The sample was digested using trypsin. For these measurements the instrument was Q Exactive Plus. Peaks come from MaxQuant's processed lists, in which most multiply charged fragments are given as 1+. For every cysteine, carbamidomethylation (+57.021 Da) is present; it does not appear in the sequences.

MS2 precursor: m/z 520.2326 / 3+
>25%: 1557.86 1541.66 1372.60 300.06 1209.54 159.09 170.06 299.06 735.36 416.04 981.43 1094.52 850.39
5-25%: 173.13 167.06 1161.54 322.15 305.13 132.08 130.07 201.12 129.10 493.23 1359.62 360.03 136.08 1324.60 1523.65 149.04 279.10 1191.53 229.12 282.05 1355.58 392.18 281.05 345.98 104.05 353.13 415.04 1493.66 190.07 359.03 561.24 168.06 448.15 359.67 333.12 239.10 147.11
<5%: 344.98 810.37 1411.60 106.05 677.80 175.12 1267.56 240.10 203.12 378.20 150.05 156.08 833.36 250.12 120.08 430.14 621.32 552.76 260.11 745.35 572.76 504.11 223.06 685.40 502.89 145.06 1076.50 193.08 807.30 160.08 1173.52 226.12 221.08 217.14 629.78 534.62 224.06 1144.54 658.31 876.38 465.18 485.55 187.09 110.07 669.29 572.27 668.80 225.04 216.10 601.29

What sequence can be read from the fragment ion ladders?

The uncharged mass of the precursor at m/z 520.2326 (3+) is 1557.676 Da.

y series, C-terminal end first, starting from the mass of water plus a proton (19.018):
y1 106.05: +87.03 = S
y2 193.08: +87.03 = S
y4 378.20: +185.12 = tentatively G + K, order unknown
y5 493.23: +115.03 = D
y6 621.32: +128.09 = K
y7 735.36: +114.04 = N
y8 850.39: +115.03 = D
y9 981.43: +131.04 = M
y10 1094.52: +113.09 = L/I
y11 1209.54: +115.02 = D
y12 1372.60: +163.06 = Y
Mass difference, last y ion to MH+: 186.08 = W

Result: WYDLMDNKD<185.12>SS, incomplete where a mass is shown. Any L could be I.

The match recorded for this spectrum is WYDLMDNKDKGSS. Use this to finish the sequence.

Gap 185.12 -> KG (185.116)
The peptide's calculated mass is 1557.677 Da.

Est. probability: 99%
Annotation: y1 106.05; y2 193.08; y4 378.20; y5 493.23; y6 621.32; y7 735.36; y8 850.39; y9 981.43; y10 1094.52; y11 1209.54; y12 1372.60; b3 465.18; y7-NH3++ 359.67; y8-NH3 833.36; y10-H2O 1076.50; y11-H2O 1191.53; y12-NH3 1355.58; y12-H2O++ 677.80; a2 322.15; internal YDL 392.18; M immonium 104.05; Y immonium 136.08; W immonium 159.09